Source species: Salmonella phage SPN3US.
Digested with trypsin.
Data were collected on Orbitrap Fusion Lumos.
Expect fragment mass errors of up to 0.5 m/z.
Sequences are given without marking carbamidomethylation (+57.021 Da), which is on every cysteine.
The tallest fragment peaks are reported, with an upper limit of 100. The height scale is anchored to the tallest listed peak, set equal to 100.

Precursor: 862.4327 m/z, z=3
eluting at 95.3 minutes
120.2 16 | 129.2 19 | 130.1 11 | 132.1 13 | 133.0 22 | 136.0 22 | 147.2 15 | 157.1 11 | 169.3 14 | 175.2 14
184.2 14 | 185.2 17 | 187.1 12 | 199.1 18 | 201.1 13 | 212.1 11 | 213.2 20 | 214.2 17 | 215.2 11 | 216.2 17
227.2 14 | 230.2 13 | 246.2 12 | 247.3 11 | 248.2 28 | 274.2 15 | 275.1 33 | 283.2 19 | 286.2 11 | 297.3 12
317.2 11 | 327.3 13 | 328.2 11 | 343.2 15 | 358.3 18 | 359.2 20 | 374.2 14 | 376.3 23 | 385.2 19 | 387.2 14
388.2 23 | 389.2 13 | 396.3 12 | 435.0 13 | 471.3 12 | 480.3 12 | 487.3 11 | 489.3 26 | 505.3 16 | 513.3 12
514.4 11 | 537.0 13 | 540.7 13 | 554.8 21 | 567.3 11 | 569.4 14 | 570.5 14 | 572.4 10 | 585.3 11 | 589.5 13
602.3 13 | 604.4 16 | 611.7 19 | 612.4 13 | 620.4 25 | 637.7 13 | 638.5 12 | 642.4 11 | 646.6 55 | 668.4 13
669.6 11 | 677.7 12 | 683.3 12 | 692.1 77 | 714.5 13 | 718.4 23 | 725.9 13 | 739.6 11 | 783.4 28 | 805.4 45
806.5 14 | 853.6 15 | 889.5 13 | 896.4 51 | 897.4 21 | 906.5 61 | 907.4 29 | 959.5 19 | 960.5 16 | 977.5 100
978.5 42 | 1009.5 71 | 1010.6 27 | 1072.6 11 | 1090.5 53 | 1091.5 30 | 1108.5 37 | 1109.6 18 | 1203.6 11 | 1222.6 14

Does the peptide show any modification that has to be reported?
No, none.

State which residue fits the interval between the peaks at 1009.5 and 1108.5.
With a residue mass of 99.1, valine (V) matches the gap of 99.0.

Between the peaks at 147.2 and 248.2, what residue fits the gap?
Taking the difference yields 101.0, in agreement with threonine (T), residue mass 101.0.

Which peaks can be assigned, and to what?
147.2: y1 +K
248.2: y2 +T
376.3: y3 +Q
489.3: y4 +L
604.4: y5 +D
718.4: y6 +N
805.4: y7 +S
906.5: y8 +T
977.5: y9 +A
1090.5: y10 +L
1203.6: y11 +L
602.3: y11 2+
216.2: b2 +TN
668.4: b6
783.4: b7 +D
896.4: b8 +I
1009.5: b9 +I
505.3: b9 2+
1108.5: b10 +V
554.8: b10 2+
1222.6: b11 +N
611.7: b11 2+
692.1: b12 2+ +C
230.2: y2-H2O
358.3: y3-H2O
359.2: y3-NH3
471.3: y4-H2O
1072.6: y10-H2O
199.1: b2-NH3
513.3: b5-H2O
317.2: a3
739.6: y13 2+ or b13-H2O 2+
959.5: y17 2+ or y9-H2O
806.5: y7 iso1
897.4: b8 iso1
907.4: y8 iso1
978.5: y9 iso1
1010.6: b9 iso1
1091.5: y10 iso1
1109.6: b10 iso1

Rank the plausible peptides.
TNESVHDIIVNCLLATSNDLQTK (99%)

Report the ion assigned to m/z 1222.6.
m/z 1222.6 is labelled b11, which refers to the first 11 residues (TNESVHDIIVN), charge 1+.